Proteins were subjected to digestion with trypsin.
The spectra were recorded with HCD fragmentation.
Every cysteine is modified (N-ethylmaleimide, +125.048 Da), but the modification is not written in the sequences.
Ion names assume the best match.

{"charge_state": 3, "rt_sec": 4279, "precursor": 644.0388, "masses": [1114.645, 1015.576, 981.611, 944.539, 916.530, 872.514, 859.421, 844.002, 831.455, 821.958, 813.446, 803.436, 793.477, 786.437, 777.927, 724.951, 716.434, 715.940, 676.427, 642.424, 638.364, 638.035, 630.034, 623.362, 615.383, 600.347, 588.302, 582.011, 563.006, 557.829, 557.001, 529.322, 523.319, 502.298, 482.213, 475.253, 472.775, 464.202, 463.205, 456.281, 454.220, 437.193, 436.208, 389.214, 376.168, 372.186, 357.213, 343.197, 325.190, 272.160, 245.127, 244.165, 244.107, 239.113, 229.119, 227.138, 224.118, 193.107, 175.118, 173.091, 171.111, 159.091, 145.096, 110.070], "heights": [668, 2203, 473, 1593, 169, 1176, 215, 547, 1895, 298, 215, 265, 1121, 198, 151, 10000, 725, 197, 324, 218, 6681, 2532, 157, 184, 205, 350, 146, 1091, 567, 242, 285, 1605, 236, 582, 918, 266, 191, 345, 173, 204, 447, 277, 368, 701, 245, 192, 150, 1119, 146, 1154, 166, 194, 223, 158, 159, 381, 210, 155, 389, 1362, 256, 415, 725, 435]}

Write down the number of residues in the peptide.
It has 17 residues.

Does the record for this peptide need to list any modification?
No, none.

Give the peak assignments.
175.118,y1 +R
642.424,y6
981.611,y9 +PEI
676.427,y12++ +TLR
724.951,y13++ +P
793.477,y14++ +H
529.322,y14+++
844.002,y15++ +T
563.006,y15+++
872.514,y16++ +G
582.011,y16+++
244.107,b2 +WG
482.213,b4 +TH
475.253,b8++
588.302,b10++ +PE
786.437,b14++
821.958,b15++ +A
715.940,y13-H2O++
716.434,y13-NH3++
464.202,b4-H2O
777.927,b14-NH3++
813.446,b15-NH3++
454.220,a4
638.035,p-H2O+++
638.364,p-NH3+++
171.111,int(IG)
239.113,int(TH)
110.070,Imm-H
159.091,Imm-W

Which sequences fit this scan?
WGTHPTLRPEIGLLALR (confident, 99%)